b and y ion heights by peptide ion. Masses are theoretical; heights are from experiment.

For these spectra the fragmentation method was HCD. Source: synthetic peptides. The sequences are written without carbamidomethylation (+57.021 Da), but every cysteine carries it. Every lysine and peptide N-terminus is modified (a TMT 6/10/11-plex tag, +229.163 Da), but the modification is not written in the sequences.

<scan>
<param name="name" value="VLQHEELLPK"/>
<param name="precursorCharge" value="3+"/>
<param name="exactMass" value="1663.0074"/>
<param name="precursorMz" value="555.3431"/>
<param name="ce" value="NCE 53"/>
<Mz>237.168 329.239 354.224 376.276 418.745 442.323 473.328 483.266 570.381 586.413 707.440</Mz>
<y>0.03 1.00 0.18 0.41 0.09 0.81 0.50 0.02 0.87 0.02 0.03</y>
<ion>"y2++" "b1" "b4++" "y1" "b5++" "b2" "y2" "b6++" "b3" "y3" "b4"</ion>
</scan>

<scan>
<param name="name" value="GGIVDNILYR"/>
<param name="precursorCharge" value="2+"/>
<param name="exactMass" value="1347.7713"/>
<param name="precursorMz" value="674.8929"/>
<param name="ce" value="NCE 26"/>
<Mz>175.119 287.192 338.182 344.213 451.266 457.297 556.366 564.350 671.393 678.393 785.435 793.420 892.489 898.520 1005.573 1011.604 1062.594 1174.667</Mz>
<y>0.34 0.04 0.04 0.03 0.02 0.10 0.08 0.03 0.92 1.00 0.21 0.07 0.11 0.22 0.03 0.27 0.06 0.17</y>
<ion>"y1" "b1" "y2" "b2" "y3" "b3" "b4" "y4" "b5" "y5" "b6" "y6" "y7" "b7" "y8" "b8" "y9" "b9"</ion>
</scan>

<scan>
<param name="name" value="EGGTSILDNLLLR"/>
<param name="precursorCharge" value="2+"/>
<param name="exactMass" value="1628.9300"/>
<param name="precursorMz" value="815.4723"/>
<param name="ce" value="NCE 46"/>
<Mz>175.119 288.203 359.213 401.287 416.234 473.256 514.371 574.303 628.414 661.335 743.441 774.419 856.525 887.504 969.609 1002.531 1056.641 1116.573 1157.689 1214.710 1229.657 1271.732</Mz>
<y>1.00 0.15 0.33 0.10 0.14 0.15 0.09 0.28 0.88 0.88 0.06 0.52 0.05 0.11 0.02 0.44 0.04 0.23 0.02 0.01 0.02 0.06</y>
<ion>"y1" "y2" "b1" "y3" "b2" "b3" "y4" "b4" "y5" "b5" "y6" "b6" "y7" "b7" "y8" "b8" "y9" "b9" "y10" "y11" "b10" "y12"</ion>
</scan>

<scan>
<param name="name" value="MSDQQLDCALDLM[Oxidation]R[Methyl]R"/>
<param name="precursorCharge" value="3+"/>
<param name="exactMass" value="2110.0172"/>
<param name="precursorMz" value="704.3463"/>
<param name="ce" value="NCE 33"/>
<Mz>173.121 175.119 303.181 345.236 360.695 361.211 417.237 448.243 452.755 532.771 563.270 590.284 605.355 646.826 691.328 710.855 720.382 774.885 819.387 875.914 932.471 968.960 1047.498 1064.534 1207.528 1278.566 1391.650 1506.677</Mz>
<y>0.05 0.30 1.00 0.02 0.04 0.15 0.02 0.06 0.04 0.69 0.53 0.04 0.04 0.02 0.23 0.02 0.02 0.12 0.22 0.05 0.07 0.06 0.31 0.01 0.02 0.03 0.01 0.13</y>
<ion>"y2++" "y1" "y4++" "y2" "y5++" "b1" "y6++" "b2" "y7++" "y8++" "b3" "y9++" "y4" "y10++" "b4" "y11++" "y5" "y12++" "b5" "y14++" "b6" "b14++" "b7" "y8" "b8" "b9" "b10" "b11"</ion>
</scan>

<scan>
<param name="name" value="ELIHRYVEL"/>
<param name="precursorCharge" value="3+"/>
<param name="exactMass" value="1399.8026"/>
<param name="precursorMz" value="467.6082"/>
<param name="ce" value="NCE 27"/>
<Mz>132.102 261.145 359.213 360.213 361.724 408.722 439.774 465.264 472.297 521.306 521.806 570.840 585.381 635.361 679.377 816.436</Mz>
<y>0.29 0.03 0.06 0.01 0.04 0.12 0.14 0.01 0.23 0.18 0.09 0.43 0.12 1.00 0.07 0.07</y>
<ion>"y1" "y2" "b1" "y3" "b4++" "y6++" "b5++" "y7++" "b2" "b6++" "y8++" "b7++" "b3" "b8++" "y5" "y6"</ion>
</scan>

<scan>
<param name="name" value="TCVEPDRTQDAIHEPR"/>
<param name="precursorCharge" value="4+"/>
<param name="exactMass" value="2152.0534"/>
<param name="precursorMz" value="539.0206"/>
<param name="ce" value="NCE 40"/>
<Mz>175.119 269.640 272.172 326.182 331.218 361.701 401.214 491.249 538.273 544.274 590.317 594.798 611.818 651.357 658.827 669.331 716.340 717.858 719.360 722.394 751.859 782.379 808.401 831.913 837.421 931.439 965.480 1066.528 1431.674</Mz>
<y>0.28 0.38 1.00 0.02 0.11 0.02 0.16 0.49 0.50 0.02 0.21 0.01 0.04 0.06 0.03 0.02 0.91 0.29 0.22 0.09 0.24 0.02 0.06 0.01 0.03 0.06 0.01 0.02 0.02</y>
<ion>"y1" "y4++" "y2" "y5++" "b1" "y6++" "y3" "b2" "y4" "b7++" "b3" "b8++" "y10++" "y5" "b9++" "y11++" "b10++" "y12++" "b4" "y6" "b11++" "y13++" "b12++" "y14++" "y7" "b6" "y8" "y9" "b10"</ion>
</scan>

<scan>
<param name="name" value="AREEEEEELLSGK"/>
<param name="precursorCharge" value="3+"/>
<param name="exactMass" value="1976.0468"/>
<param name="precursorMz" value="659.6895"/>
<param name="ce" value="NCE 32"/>
<Mz>260.668 293.679 317.210 358.200 376.276 422.722 433.297 487.243 520.329 551.764 616.286 633.413 672.828 729.370 746.497 772.886 801.396 844.436 875.540 973.479 1004.583 1102.521 1133.625 1231.564 1262.668 1344.648 1457.732</Mz>
<y>0.01 0.01 0.02 0.05 0.06 0.07 0.35 0.12 0.99 0.22 1.00 0.45 0.93 0.40 0.14 0.14 0.01 0.02 0.07 0.02 0.04 0.04 0.02 0.18 0.01 0.11 0.02</y>
<ion>"y3++" "b3++" "y4++" "b4++" "y1" "b5++" "y2" "b6++" "y3" "b7++" "b8++" "y4" "b9++" "b10++" "y5" "b11++" "b12++" "b5" "y6" "b6" "y7" "b7" "y8" "b8" "y9" "b9" "b10"</ion>
</scan>

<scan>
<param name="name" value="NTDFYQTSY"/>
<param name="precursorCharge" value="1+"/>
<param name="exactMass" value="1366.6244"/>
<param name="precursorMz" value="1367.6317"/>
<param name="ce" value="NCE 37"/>
<Mz>344.213 445.261 560.288 707.356 870.419 998.478</Mz>
<y>0.18 0.07 1.00 0.32 0.17 0.09</y>
<ion>"b1" "b2" "b3" "b4" "b5" "b6"</ion>
</scan>

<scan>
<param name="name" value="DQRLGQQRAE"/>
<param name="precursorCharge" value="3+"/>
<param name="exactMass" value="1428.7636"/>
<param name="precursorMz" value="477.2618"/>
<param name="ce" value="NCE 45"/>
<Mz>148.060 219.098 315.182 345.197 375.199 400.235 464.264 473.256 479.265 503.257 528.293 543.294 631.316 688.337 801.421</Mz>
<y>0.21 0.07 0.11 1.00 0.05 0.07 0.14 0.15 0.10 0.12 0.07 0.43 0.06 0.35 0.18</y>
<ion>"y1" "y2" "b3++" "b1" "y3" "b5++" "b6++" "b2" "y8++" "y4" "b7++" "y9++" "y5" "y6" "y7"</ion>
</scan>

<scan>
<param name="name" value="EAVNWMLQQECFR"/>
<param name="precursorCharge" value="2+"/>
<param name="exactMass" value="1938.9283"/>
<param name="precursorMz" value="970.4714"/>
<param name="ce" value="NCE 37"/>
<Mz>175.119 322.187 359.213 430.250 482.218 529.318 611.261 643.361 739.319 829.441 867.378 960.481 980.462 1073.565 1111.502 1201.624 1297.582 1329.682 1411.625 1510.693 1581.730</Mz>
<y>0.37 0.11 0.98 1.00 0.38 0.54 0.12 0.82 0.13 0.58 0.22 0.47 0.27 0.24 0.29 0.11 0.27 0.03 0.44 0.17 0.24</y>
<ion>"y1" "y2" "b1" "b2" "y3" "b3" "y4" "b4" "y5" "b5" "y6" "b6" "y7" "b7" "y8" "b8" "y9" "b9" "y10" "y11" "y12"</ion>
</scan>

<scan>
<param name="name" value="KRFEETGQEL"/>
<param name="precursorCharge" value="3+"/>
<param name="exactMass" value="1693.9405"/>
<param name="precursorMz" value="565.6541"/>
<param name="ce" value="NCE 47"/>
<Mz>132.102 294.218 372.268 445.802 510.324 574.845 587.428 625.369 653.880 717.909</Mz>
<y>1.00 0.04 0.12 0.04 0.30 0.42 0.06 0.22 0.50 0.11</y>
<ion>"y1" "b1++" "b2++" "b3++" "b4++" "b5++" "b1" "b6++" "b7++" "b8++"</ion>
</scan>

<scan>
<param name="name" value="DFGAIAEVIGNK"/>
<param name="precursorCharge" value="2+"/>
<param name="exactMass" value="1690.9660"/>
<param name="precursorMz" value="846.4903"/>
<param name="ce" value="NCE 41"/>
<Mz>345.197 376.276 490.319 492.266 547.340 549.287 620.324 660.424 733.408 759.493 804.445 888.535 933.488 959.572 1032.556 1072.656 1143.693 1145.640 1200.715 1202.662 1316.705 1347.783</Mz>
<y>0.71 0.27 0.18 0.25 0.59 0.55 1.00 0.33 0.54 0.17 0.43 0.11 0.75 0.17 0.26 0.06 0.02 0.08 0.04 0.02 0.02 0.03</y>
<ion>"b1" "y1" "y2" "b2" "y3" "b3" "b4" "y4" "b5" "y5" "b6" "y6" "b7" "y7" "b8" "y8" "y9" "b9" "y10" "b10" "b11" "y11"</ion>
</scan>